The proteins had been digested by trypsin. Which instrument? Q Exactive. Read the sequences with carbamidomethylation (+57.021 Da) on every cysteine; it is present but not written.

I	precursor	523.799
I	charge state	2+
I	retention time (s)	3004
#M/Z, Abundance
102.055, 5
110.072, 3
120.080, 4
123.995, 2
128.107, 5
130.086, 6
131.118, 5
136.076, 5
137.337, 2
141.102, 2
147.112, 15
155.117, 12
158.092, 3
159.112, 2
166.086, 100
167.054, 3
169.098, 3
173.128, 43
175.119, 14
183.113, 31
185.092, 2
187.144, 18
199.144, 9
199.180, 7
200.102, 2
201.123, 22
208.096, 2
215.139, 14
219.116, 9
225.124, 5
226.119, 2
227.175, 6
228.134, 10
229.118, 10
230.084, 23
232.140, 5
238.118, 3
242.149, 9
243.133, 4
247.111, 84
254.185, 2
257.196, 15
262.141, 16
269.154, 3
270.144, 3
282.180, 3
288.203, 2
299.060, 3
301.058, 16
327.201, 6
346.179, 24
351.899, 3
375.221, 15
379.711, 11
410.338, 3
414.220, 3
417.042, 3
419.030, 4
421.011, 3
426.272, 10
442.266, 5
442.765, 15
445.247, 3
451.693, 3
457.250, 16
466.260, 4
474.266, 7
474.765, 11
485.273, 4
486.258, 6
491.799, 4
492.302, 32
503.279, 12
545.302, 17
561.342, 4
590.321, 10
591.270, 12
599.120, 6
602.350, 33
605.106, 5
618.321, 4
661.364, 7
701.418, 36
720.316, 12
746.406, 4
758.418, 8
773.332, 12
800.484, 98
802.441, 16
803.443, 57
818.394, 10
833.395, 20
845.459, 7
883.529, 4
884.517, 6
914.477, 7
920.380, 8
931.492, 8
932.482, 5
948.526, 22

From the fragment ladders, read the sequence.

The neutral mass calculated from the precursor m/z 523.799 and charge 2+ is 1045.583 Da.

Stepping through the y ions from the C-terminus, beginning from water plus a proton (19.018):
y1 147.112: +128.094 = K
y2 262.141: +115.029 = D
y3 375.221: +113.080 = L/I
y4 503.279: +128.058 = Q
y5 602.350: +99.071 = V
y6 701.418: +99.068 = V
y7 800.484: +99.066 = V
Mass difference, last y ion to MH+: 246.11 = a gap, perhaps M(+15.99) + V

b ions: N-terminus first, starting mass one proton (1.007):
b2 247.111: +246.104 = a gap, perhaps M(+15.99) + V
b3 346.179: +99.068 = V
b4 445.247: +99.068 = V

These steps get as far as [246.104]VVVQLDK, leaving the gaps open. I and L are not distinguished.

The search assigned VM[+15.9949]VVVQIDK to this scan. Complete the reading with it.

246.104 Da is VM[+15.9949], whose residues add up to 246.104.
The whole peptide comes to 1045.584 Da, against 1045.583 measured.

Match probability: 99%
Peak labels: 800.484 [y7] | 247.111 [b2] | 701.418 [y6] | 602.350 [y5] | 183.113 [b2-CH4SO] | 346.179 [b3] | 262.141 [y2] | 375.221 [y3] | 147.112 [y1] | 503.279 [y4] | 426.272 [int VVVQ] | 219.116 [a2] | 474.266 [y8²⁺] | 327.201 [int VVQ] | 130.086 [y1-NH3] | 486.258 [y4-NH3] | 442.266 [y8-CH4SO²⁺] | 883.529 [y8-CH4SO] | 491.799 [p-CH4SO²⁺] | 485.273 [y4-H2O] | 445.247 [b4] | 282.180 [b3-CH4SO]